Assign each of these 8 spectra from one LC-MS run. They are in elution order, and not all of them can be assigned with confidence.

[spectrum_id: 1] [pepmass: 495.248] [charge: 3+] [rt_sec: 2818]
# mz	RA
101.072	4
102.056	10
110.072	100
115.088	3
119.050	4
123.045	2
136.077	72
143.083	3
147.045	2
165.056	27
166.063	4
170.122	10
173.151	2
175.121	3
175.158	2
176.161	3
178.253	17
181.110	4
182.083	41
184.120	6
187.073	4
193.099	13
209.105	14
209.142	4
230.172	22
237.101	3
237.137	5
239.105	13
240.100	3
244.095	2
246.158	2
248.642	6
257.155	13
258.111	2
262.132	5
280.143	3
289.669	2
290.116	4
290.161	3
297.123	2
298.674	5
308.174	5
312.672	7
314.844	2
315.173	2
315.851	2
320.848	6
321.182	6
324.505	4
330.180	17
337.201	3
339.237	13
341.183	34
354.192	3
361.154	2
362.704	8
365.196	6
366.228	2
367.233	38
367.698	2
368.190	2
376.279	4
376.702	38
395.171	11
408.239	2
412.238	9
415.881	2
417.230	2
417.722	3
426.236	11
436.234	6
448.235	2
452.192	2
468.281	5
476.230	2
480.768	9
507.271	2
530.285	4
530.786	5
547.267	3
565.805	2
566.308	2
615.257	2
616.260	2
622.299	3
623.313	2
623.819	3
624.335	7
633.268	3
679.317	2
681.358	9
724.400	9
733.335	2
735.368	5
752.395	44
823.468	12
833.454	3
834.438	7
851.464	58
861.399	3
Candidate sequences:
1. [+229.1629]-HEQGAVHAADGY: near certain, 99%
Modifications: a TMT 6/10/11-plex tag on the N-terminus; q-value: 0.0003; Peptide ends: one end was not made by the enzyme; Order not shown by the fragments: H7-A8
Peak labels: 182.08 [y1 +Y], 239.11 [y2 +G], 633.27 [y6], 367.23 [b1 +[+229.1629]-H], 184.12 [b1++], 248.64 [b2++ +E], 624.34 [b3 +Q], 312.67 [b3++], 681.36 [b4 +G], 341.18 [b4++], 752.40 [b5 +A], 376.70 [b5++], 851.46 [b6 +V], 426.24 [b6++], 530.29 [b8++ +HA], 565.81 [b9++ +A], 623.31 [b10++ +D], 615.26 [y6-H2O], 735.37 [b5-NH3], 367.70 [b5-H2O++], 368.19 [b5-NH3++], 833.45 [b6-H2O], 834.44 [b6-NH3], 417.23 [b6-H2O++], 417.72 [b6-NH3++], 339.24 [a1], 468.28 [a2], 724.40 [a5], 823.47 [a6], 115.09 [internal-AA-CO], 143.08 [internal-AA], 181.11 [internal-HA-CO], 187.07 [internal-AD], 209.11 [internal-HA], 209.14 [internal-VH-CO], 237.14 [internal-VH], 240.10 [internal-EQ-H2O], 244.10 [internal-ADG], 258.11 [internal-EQ], 280.14 [internal-HAA], 308.17 [internal-AVH], 365.20 [internal-GAVH], 395.17 [internal-HAAD], 101.07 [imm Q], 102.06 [imm E], 110.07 [imm H], 136.08 [imm Y], 230.17 [tag ion], 530.79 [b8++ 13C], 566.31 [b9++ 13C], 623.82 [b10++ 13C]

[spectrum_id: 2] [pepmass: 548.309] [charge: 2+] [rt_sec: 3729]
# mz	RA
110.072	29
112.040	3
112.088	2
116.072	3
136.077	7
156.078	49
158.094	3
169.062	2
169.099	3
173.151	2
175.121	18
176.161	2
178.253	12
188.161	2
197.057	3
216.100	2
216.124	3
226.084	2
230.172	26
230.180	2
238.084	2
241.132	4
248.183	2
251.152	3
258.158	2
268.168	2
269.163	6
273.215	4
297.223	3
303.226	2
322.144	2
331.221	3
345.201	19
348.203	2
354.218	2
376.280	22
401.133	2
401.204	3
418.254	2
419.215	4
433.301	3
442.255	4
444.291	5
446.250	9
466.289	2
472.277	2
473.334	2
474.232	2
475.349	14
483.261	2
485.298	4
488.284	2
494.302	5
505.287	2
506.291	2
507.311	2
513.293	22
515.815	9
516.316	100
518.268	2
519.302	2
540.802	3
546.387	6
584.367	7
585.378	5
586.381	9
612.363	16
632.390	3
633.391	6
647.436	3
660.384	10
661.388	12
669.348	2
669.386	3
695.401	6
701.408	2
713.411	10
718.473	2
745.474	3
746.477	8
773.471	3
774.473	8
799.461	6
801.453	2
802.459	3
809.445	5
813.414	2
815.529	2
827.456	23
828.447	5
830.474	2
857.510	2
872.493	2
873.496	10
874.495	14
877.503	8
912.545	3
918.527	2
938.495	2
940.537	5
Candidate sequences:
1. [+229.1629]-DPAVTNLH: near certain, 99%
Modifications: a TMT 6/10/11-plex tag on the N-terminus; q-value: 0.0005; Peptide ends: one end was not made by the enzyme; Order not shown by the fragments: none
Peak labels: 156.08 [y1 +H], 269.16 [y2 +L], 345.20 [b1 +[+229.1629]-D], 442.26 [b2 +P], 513.29 [b3 +A], 612.36 [b4 +V], 713.41 [b5 +T], 827.46 [b6 +N], 940.54 [b7 +L], 251.15 [y2-H2O], 695.40 [b5-H2O], 809.45 [b6-H2O], 485.30 [a3], 584.37 [a4], 799.46 [a6], 912.55 [a7], 268.17 [internal-PAV], 483.26 [internal-PAVTN], 110.07 [imm H], 230.17 [tag ion]

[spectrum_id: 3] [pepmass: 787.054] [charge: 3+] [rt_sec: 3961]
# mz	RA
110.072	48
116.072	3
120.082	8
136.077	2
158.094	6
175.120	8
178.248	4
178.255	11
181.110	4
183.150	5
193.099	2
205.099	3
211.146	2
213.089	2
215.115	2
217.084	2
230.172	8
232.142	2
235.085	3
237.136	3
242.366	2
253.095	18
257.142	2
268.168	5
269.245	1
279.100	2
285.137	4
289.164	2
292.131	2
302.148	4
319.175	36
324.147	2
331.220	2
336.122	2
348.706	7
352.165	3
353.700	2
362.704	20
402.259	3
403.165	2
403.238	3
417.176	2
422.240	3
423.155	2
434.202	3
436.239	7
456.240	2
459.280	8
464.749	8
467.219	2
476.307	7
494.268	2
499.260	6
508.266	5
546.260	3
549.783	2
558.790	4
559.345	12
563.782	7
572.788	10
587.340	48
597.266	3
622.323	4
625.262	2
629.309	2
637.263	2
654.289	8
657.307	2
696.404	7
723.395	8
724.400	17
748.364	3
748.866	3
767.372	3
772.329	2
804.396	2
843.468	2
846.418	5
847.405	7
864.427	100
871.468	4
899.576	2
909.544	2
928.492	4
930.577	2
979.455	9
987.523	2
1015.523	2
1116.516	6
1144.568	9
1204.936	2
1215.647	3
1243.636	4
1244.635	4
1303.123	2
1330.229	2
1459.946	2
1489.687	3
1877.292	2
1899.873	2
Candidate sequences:
1. [+229.1629]-TAGQHFGSEVHDPIGYDSGR: near certain, 99%
Modifications: a TMT 6/10/11-plex tag on the N-terminus; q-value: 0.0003; Peptide ends: one end was not made by the enzyme; Order not shown by the fragments: none
Peak labels: 175.12 [y1 +R], 232.14 [y2 +G], 319.18 [y3 +S], 434.20 [y4 +D], 597.27 [y5 +Y], 654.29 [y6 +G], 767.37 [y7 +I], 864.43 [y8 +P], 979.46 [y9 +D], 1116.52 [y10 +H], 331.22 [b1 +[+229.1629]-T], 402.26 [b2 +A], 459.28 [b3 +G], 587.34 [b4 +Q], 724.40 [b5 +H], 362.70 [b5++], 871.47 [b6 +F], 436.24 [b6++], 928.49 [b7 +G], 464.75 [b7++], 1015.52 [b8 +S], 508.27 [b8++], 1144.57 [b9 +E], 572.79 [b9++], 1243.64 [b10 +V], 622.32 [b10++], 748.36 [b12++ +HD], 158.09 [y1-NH3], 215.12 [y2-NH3], 302.15 [y3-NH3], 417.18 [y4-NH3], 637.26 [y6-NH3], 846.42 [y8-H2O], 847.41 [y8-NH3], 353.70 [b5-H2O++], 456.24 [b7-NH3++], 499.26 [b8-H2O++], 563.78 [b9-H2O++], 559.35 [a4], 696.40 [a5], 843.47 [a6], 987.52 [a8], 1215.65 [a10], 183.15 [internal-PI-CO], 205.10 [internal-FG], 211.15 [internal-PI], 213.09 [internal-DP], 217.08 [internal-SE], 237.14 [internal-VH], 253.10 [internal-HD], 257.14 [internal-HF-CO], 268.17 [internal-PIG], 279.10 [internal-YD], 285.14 [internal-HF], 292.13 [internal-FGS], 336.12 [internal-GYD], 352.17 [internal-VHD], 423.16 [internal-GYDS], 546.26 [internal-PIGYD], 110.07 [imm H], 120.08 [imm F], 136.08 [imm Y], 230.17 [tag ion], 748.87 [b12++ 13C], 1244.64 [b10 13C]

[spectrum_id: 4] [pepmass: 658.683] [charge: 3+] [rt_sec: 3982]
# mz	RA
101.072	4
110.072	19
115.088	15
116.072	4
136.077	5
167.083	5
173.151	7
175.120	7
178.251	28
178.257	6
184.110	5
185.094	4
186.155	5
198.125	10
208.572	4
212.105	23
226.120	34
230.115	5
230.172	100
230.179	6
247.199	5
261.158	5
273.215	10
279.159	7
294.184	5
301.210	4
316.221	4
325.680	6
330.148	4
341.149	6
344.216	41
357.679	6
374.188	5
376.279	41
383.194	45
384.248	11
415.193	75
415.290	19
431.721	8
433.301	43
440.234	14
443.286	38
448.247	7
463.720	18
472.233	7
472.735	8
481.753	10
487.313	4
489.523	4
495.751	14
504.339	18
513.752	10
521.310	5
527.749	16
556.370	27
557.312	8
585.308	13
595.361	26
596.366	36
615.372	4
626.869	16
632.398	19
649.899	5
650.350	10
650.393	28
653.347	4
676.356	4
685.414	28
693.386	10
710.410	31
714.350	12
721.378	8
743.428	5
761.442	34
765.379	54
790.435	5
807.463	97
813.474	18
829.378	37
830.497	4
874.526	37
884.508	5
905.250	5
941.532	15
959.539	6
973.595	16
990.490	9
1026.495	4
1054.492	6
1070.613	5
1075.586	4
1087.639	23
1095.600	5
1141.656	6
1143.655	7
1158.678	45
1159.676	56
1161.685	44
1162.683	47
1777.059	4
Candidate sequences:
1. [+229.1629]-AM[+15.9949]HEDPQIPNYGK[+229.1629]: near certain, 99%
Modifications: a TMT 6/10/11-plex tag on the N-terminus, oxidation on M2 and a TMT 6/10/11-plex tag on K13; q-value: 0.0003; Order not shown by the fragments: none
Peak labels: 376.28 [y1 +K[+229.1629]], 433.30 [y2 +G], 596.37 [y3 +Y], 710.41 [y4 +N], 807.46 [y5 +P], 301.21 [b1 +[+229.1629]-A], 448.25 [b2 +M[+15.9949]], 585.31 [b3 +H], 714.35 [b4 +E], 357.68 [b4++], 829.38 [b5 +D], 415.19 [b5++], 463.72 [b6++ +P], 1054.49 [b7 +Q], 527.75 [b7++], 415.29 [y2-H2O], 693.39 [y4-NH3], 790.44 [y5-NH3], 384.25 [b2-CH4SO], 521.31 [b3-CH4SO], 650.35 [b4-CH4SO], 765.38 [b5-CH4SO], 990.49 [b7-CH4SO], 273.22 [a1], 557.31 [a3], 1026.50 [a7], 341.15 [internal-DPQ], 101.07 [imm Q], 110.07 [imm H], 136.08 [imm Y], 230.17 [tag ion]

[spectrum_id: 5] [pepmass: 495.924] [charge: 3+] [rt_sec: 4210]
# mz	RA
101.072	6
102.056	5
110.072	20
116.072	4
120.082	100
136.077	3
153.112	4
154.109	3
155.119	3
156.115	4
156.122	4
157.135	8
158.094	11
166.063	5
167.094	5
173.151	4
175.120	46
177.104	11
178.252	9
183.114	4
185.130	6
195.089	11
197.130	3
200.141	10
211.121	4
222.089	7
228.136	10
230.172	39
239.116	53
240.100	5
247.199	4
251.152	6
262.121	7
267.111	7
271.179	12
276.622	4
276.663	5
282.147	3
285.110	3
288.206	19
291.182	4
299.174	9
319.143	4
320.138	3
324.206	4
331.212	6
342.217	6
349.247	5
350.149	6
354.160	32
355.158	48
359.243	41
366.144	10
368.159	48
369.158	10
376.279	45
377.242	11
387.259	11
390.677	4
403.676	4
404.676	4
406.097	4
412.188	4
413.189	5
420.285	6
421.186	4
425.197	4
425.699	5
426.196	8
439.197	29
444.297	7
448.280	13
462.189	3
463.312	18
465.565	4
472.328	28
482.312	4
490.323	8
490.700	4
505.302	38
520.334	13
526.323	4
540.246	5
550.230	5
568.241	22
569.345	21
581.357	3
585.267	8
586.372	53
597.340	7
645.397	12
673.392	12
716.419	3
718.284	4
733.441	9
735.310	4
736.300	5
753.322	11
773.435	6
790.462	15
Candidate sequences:
1. THEAEQGFNLALR: near certain, 99%
Modifications: none; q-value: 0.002; Order not shown by the fragments: T1-H2
Peak labels: 175.12 [y1 +R], 288.21 [y2 +L], 359.24 [y3 +A], 472.33 [y4 +L], 586.37 [y5 +N], 733.44 [y6 +F], 790.46 [y7 +G], 239.12 [b2 +TH], 368.16 [b3 +E], 439.20 [b4 +A], 568.24 [b5 +E], 753.32 [b7 +QG], 158.09 [y1-NH3], 271.18 [y2-NH3], 342.22 [y3-NH3], 569.35 [y5-NH3], 716.42 [y6-NH3], 773.44 [y7-NH3], 350.15 [b3-H2O], 421.19 [b4-H2O], 550.23 [b5-H2O], 735.31 [b7-H2O], 736.30 [b7-NH3], 211.12 [a2], 540.25 [a5], 157.14 [internal-LA-CO], 185.13 [internal-LA], 200.14 [internal-NL-CO], 228.14 [internal-NL], 262.12 [internal-FN], 267.11 [internal-HE], 299.17 [internal-NLA], 319.14 [internal-GFN], 101.07 [imm Q], 102.06 [imm E], 110.07 [imm H], 120.08 [imm F]

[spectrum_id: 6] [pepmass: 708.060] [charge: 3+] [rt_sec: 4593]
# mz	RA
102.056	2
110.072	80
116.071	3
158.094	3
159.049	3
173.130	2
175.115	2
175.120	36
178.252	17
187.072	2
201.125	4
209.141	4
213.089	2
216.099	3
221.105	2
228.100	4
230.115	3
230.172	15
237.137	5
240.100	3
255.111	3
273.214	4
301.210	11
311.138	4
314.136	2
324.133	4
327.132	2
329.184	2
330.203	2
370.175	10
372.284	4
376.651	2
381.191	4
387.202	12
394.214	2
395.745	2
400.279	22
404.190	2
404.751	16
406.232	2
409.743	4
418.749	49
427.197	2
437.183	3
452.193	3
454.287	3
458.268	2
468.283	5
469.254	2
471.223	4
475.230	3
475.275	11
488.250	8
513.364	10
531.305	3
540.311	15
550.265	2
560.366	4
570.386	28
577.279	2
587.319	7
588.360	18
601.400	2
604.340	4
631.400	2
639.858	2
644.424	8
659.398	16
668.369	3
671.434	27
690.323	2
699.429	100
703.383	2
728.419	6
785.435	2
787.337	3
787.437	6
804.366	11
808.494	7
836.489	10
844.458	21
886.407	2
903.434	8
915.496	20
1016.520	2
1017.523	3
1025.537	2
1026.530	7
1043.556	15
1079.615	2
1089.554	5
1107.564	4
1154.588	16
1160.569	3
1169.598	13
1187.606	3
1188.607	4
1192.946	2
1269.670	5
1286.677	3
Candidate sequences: none found

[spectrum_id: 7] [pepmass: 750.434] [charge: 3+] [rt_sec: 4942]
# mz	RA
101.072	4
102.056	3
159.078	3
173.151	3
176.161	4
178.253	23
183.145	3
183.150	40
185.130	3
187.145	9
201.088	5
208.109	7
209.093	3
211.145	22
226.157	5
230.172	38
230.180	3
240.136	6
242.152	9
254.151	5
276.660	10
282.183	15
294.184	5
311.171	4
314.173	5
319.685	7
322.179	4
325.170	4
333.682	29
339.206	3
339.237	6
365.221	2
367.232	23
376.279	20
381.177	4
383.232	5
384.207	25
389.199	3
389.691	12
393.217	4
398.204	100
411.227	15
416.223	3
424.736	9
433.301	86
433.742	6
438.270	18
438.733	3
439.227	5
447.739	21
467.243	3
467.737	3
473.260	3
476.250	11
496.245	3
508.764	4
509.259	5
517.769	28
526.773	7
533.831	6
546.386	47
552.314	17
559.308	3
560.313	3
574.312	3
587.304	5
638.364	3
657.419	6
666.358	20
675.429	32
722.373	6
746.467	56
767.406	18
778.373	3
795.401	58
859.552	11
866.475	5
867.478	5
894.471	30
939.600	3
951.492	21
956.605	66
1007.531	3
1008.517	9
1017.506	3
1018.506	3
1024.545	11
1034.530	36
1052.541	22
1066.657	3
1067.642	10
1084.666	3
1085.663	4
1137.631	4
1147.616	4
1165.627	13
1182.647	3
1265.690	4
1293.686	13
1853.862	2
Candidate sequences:
1. [+229.1629]-HANNEVGTIQPIAEIGK[+229.1629]: near certain, 99%
Modifications: a TMT 6/10/11-plex tag on the N-terminus and a TMT 6/10/11-plex tag on K17; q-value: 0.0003; Peptide ends: one end was not made by the enzyme; Order not shown by the fragments: none
Peak labels: 376.28 [y1 +K[+229.1629]], 433.30 [y2 +G], 546.39 [y3 +I], 675.43 [y4 +E], 746.47 [y5 +A], 859.55 [y6 +I], 956.61 [y7 +P], 1084.67 [y8 +Q], 367.23 [b1 +[+229.1629]-H], 438.27 [b2 +A], 552.31 [b3 +N], 276.66 [b3++], 666.36 [b4 +N], 333.68 [b4++], 795.40 [b5 +E], 398.20 [b5++], 894.47 [b6 +V], 447.74 [b6++], 951.49 [b7 +G], 476.25 [b7++], 1052.54 [b8 +T], 526.77 [b8++], 1165.63 [b9 +I], 1293.69 [b10 +Q], 657.42 [y4-H2O], 365.22 [y5-NH3++], 1066.66 [y8-H2O], 1067.64 [y8-NH3], 533.83 [y8-H2O++], 325.17 [b4-NH3++], 778.37 [b5-NH3], 389.20 [b5-H2O++], 389.69 [b5-NH3++], 438.73 [b6-H2O++], 439.23 [b6-NH3++], 467.24 [b7-H2O++], 467.74 [b7-NH3++], 1034.53 [b8-H2O], 517.77 [b8-H2O++], 1147.62 [b9-H2O], 574.31 [b9-H2O++], 339.24 [a1], 638.36 [a4], 767.41 [a5], 866.48 [a6], 1024.55 [a8], 1137.63 [a9], 1265.69 [a10], 159.08 [internal-GT], 183.15 [internal-PI-CO], 185.13 [internal-IA], 201.09 [internal-AE], 211.15 [internal-PI], 242.15 [internal-IQ], 282.18 [internal-PIA], 314.17 [internal-IAE], 339.21 [internal-IQP], 411.23 [internal-PIAE], 101.07 [imm Q], 102.06 [imm E], 230.17 [tag ion], 867.48 [a6 13C], 1085.66 [y8 13C]

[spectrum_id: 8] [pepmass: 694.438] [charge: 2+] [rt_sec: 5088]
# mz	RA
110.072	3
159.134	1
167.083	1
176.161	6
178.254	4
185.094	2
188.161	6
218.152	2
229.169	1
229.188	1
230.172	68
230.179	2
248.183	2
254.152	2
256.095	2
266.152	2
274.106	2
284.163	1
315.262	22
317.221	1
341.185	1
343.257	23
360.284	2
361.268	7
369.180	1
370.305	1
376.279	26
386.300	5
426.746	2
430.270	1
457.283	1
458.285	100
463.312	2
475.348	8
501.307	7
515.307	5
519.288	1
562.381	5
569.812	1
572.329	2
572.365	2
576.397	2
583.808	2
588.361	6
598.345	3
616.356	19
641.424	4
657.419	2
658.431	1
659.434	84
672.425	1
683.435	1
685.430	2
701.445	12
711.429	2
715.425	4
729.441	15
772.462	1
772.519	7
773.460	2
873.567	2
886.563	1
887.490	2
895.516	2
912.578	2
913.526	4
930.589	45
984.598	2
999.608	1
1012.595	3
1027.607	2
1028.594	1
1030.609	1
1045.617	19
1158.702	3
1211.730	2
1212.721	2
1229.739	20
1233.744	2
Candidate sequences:
1. [+229.1629]-IN[+0.9840]GTIPSVK[+229.1629]: near certain, 99%
Modifications: a TMT 6/10/11-plex tag on the N-terminus, deamidation on N2 and a TMT 6/10/11-plex tag on K9; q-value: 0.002; Order not shown by the fragments: none
Peak labels: 376.28 [y1 +K[+229.1629]], 475.35 [y2 +V], 562.38 [y3 +S], 659.43 [y4 +P], 772.52 [y5 +I], 873.57 [y6 +T], 930.59 [y7 +G], 1045.62 [y8 +N[+0.9840]], 343.26 [b1 +[+229.1629]-I], 458.29 [b2 +N[+0.9840]], 515.31 [b3 +G], 616.36 [b4 +T], 729.44 [b5 +I], 913.53 [b7 +PS], 1012.60 [b8 +V], 641.42 [y4-H2O], 912.58 [y7-H2O], 457.28 [y7-NH3++], 1027.61 [y8-H2O], 1028.59 [y8-NH3], 598.35 [b4-H2O], 711.43 [b5-H2O], 895.52 [b7-H2O], 315.26 [a1], 588.36 [a4], 701.45 [a5], 984.60 [a8], 685.43 [precursor-H2O++], 167.08 [internal-PS-H2O], 185.09 [internal-PS], 256.10 [internal-N[+0.9840]GT-H2O], 266.15 [internal-PSV-H2O], 274.11 [internal-N[+0.9840]GT], 284.16 [internal-PSV], 230.17 [tag ion]

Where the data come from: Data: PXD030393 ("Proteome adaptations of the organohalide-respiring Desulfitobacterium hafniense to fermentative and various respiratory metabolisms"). The sample was obtained from Desulfitobacterium hafniense DCB-2. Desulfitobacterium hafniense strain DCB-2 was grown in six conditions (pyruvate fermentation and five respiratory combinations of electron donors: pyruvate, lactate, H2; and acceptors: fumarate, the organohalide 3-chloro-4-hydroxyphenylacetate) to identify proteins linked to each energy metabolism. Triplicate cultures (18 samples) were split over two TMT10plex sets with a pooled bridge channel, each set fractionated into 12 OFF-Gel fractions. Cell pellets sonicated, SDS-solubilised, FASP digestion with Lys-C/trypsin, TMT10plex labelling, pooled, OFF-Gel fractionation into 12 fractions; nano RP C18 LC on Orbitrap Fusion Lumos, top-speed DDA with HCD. Conditions of this sample: strain: DCB-2; material: cells; extract: OFF-Gel peptide fraction; fraction: 04. Digestion was done with trypsin. Fragment spectra were generated by HCD and measured on Orbitrap Fusion Lumos.